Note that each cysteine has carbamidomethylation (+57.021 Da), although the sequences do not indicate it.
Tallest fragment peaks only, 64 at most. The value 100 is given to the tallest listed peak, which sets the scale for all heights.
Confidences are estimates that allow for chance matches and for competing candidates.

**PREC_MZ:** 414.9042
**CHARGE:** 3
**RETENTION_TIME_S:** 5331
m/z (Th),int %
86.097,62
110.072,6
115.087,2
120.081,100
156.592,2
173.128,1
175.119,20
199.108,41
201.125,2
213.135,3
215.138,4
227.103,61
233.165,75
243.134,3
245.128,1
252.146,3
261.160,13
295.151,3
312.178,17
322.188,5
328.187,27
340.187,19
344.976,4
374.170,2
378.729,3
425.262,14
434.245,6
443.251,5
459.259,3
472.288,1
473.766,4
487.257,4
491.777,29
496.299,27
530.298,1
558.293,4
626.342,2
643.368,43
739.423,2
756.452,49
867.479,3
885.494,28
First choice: LFPELFALHR
Est. probability: 99%
Competing matches: -
Modifications: none; Formula: C61H91N15O13; Explained intensity: 97%; Backbone bonds with an ion: 8 of 9; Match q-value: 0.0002
Fragment annotation: 86.10 imm L/I, 110.07 imm H, 120.08 imm F, 156.59 y2++, 175.12 y1+, 199.11 int. PE-CO, 213.14 y3++, 215.14 int. EL-CO, 227.10 int. PE, 233.17 a2+, 243.13 int. EL, 245.13 int. FP, 261.16 b2+, 295.15 y2-NH3+, 312.18 y2+, 322.19 y5++, 328.19 y8+++, 340.19 int. PEL, 374.17 int. FPE, 378.73 y6++, 425.26 y3+, 434.25 y7-H2O++, 443.25 y7++, 459.26 a4+, 487.26 b4+, 491.78 y8++, 496.30 y4+, 558.29 int. PELFA, 626.34 y5-NH3+, 643.37 y5+, 739.42 y6-NH3+, 756.45 y6+, 867.48 y7-H2O+, 885.49 y7+

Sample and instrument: Species sampled: Methylocystis hydrogenophila. Experimental condition: strain: SC2; material: cells. Proteins were proteolysed with trypsin. Tandem mass spectra were obtained on Q Exactive.